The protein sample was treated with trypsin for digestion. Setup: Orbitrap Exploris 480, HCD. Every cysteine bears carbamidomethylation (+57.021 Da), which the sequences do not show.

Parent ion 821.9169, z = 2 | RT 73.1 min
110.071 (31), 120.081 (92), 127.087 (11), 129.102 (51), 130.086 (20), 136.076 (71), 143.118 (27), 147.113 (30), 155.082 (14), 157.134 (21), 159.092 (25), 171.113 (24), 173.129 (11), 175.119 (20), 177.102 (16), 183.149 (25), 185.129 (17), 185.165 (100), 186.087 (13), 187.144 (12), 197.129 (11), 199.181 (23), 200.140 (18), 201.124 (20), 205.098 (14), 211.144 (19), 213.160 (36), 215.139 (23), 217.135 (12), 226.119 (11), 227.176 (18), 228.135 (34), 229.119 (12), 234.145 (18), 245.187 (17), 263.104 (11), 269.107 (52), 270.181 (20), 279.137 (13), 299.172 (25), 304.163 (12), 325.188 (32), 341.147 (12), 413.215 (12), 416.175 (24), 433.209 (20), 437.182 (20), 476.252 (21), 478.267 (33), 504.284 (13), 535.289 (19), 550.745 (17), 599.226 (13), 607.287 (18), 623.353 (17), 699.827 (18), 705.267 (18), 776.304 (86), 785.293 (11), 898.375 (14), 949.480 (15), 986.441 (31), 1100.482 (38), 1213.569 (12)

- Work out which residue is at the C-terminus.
  Leucine or isoleucine (L/I).

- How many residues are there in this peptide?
  Its length is 15 residues.

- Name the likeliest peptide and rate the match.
  MHFSSDAPINLNALL
Reliability: 0.99

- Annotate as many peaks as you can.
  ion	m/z
imm(H)	110.071
imm(F)	120.081
y2-18	227.176
y2	245.187
b2	269.107
int. LNA	299.172
int. PIN	325.188
int. NLNA	413.215
b3	416.175
b8^2	437.182
b10^2	550.745
b11^2	607.287
int. PINLNA	623.353
b13^2	699.827
b6	705.267
b7	776.304
b9	986.441
b10	1100.482
b11	1213.569

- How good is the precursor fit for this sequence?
  The error is +0.5 ppm relative to the theoretical m/z of 821.9165.

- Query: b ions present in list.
  b2, b3, b6, b7, b8, b9, b10, b11 and b13.

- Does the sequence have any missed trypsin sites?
  None present.